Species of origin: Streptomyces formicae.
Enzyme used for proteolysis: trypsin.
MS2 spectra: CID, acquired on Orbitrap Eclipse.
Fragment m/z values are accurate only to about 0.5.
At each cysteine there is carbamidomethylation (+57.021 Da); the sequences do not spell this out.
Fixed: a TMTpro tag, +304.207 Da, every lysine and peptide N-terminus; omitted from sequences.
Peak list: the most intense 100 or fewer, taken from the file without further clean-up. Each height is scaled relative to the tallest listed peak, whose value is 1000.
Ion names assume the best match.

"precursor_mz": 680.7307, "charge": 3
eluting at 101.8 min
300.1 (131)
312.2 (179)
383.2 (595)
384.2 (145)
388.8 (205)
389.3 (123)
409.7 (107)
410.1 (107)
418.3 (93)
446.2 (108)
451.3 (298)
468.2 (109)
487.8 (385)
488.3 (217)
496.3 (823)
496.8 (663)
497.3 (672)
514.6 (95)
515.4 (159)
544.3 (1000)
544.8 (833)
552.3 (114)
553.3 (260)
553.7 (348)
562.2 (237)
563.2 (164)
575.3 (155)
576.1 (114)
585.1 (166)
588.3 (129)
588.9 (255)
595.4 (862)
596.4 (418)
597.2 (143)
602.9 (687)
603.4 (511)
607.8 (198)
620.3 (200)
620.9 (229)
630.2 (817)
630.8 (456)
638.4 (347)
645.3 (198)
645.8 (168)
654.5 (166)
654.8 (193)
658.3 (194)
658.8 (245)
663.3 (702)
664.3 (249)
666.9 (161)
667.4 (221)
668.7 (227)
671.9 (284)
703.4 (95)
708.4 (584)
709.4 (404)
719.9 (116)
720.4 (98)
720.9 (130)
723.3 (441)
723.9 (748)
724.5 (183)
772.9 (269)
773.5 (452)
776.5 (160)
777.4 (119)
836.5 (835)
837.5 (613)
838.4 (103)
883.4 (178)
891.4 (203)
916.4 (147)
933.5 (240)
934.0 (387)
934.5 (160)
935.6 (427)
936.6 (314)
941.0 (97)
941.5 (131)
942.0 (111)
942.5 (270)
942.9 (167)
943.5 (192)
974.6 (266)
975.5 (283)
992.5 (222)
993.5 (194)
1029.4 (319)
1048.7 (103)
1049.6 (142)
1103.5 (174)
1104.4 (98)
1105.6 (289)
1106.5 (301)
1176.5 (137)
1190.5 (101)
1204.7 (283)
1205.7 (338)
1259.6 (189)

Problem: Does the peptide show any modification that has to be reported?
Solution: No, nothing to report.

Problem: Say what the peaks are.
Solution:
* 544.3 = b2-H2O or b7-H2O^2
* 595.4 = y5
* 836.5 = y7
* 496.3 = y4
* 723.9 = b10^2
* 602.9 = b8^2
* 383.2 = y3
* 708.4 = y6
* 935.6 = y8
* 596.4 = y5 13C
* 934.0 = b14^2
* 553.7 = b7^2
* 936.6 = y8 13C
* 1105.6 = b7
* 975.5 = b6-NH3
* 1204.7 = b8
* 772.9 = b11^2
* 562.2 = b2
* 992.5 = b6
* 891.4 = b5
* 312.2 = y2
* 666.9 = b9^2
* 776.5 = b4
* 575.3 = y10^2
* 384.2 = y3 13C
* 468.2 = y8^2
* 1048.7 = y9

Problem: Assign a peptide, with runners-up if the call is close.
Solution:
- QELTDTLVQLVLAHR (prob. 0.98)

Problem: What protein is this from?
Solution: HTH cro/C1-type domain-containing protein (KY5_7750, A0A291QMI3), residues 120 to 134.

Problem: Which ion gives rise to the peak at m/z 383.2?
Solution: The signal at m/z 383.2 is annotated y3: the last 3 residues (AHR), charge 1+.